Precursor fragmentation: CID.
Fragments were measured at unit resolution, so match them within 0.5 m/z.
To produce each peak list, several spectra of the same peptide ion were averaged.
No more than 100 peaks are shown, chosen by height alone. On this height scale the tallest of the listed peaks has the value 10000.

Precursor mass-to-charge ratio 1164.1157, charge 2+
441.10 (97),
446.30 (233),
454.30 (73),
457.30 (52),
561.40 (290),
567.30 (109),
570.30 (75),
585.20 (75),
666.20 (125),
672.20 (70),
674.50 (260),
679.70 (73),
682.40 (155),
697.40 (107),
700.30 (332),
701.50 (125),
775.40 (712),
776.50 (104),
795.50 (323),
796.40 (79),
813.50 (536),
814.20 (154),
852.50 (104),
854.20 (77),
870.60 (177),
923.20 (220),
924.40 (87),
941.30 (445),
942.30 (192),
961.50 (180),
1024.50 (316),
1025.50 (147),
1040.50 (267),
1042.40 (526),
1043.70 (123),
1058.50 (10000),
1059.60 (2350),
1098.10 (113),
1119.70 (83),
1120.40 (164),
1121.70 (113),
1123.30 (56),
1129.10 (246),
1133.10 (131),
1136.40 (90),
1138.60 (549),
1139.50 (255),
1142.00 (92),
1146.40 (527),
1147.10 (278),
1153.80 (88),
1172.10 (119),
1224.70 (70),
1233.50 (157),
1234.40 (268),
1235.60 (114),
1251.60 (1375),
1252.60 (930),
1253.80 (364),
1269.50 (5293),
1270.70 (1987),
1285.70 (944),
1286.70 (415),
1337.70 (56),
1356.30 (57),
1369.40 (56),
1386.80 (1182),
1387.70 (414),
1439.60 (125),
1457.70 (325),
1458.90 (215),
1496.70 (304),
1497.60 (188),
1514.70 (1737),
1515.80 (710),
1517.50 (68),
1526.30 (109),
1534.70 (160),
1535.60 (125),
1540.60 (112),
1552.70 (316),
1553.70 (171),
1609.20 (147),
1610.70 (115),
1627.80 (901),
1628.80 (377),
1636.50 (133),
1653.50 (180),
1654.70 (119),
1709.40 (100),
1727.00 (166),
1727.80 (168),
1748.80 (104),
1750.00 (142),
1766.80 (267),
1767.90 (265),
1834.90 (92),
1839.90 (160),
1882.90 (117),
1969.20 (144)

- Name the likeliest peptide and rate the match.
  DESGVLVLGATNIPWTLDSAIR
Chance of being right: 99%

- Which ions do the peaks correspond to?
  m/z 446.30: y4
m/z 561.40: y5
m/z 674.50: y6
m/z 700.30: b7
m/z 775.40: y7
m/z 776.50: y7 isotope
m/z 795.50: b8-H2O
m/z 796.40: b8-H2O isotope
m/z 813.50: b8
m/z 941.30: b10
m/z 942.30: b10 isotope
m/z 1024.50: b11-H2O
m/z 1025.50: b11-H2O isotope
m/z 1040.50: y9-H2O
m/z 1042.40: b11
m/z 1058.50: y9
m/z 1059.60: y9 isotope
m/z 1138.60: b12-H2O
m/z 1251.60: b13-H2O
m/z 1269.50: b13
m/z 1270.70: b13 isotope
m/z 1285.70: y11
m/z 1286.70: y11 isotope
m/z 1386.80: y12
m/z 1387.70: y12 isotope
m/z 1457.70: y13
m/z 1496.70: y14-H2O
m/z 1497.60: y14-H2O isotope
m/z 1514.70: y14
m/z 1515.80: y14 isotope
m/z 1552.70: b15
m/z 1553.70: b15 isotope
m/z 1627.80: y15
m/z 1628.80: y15 isotope
m/z 1766.80: b17
m/z 1767.90: b17 isotope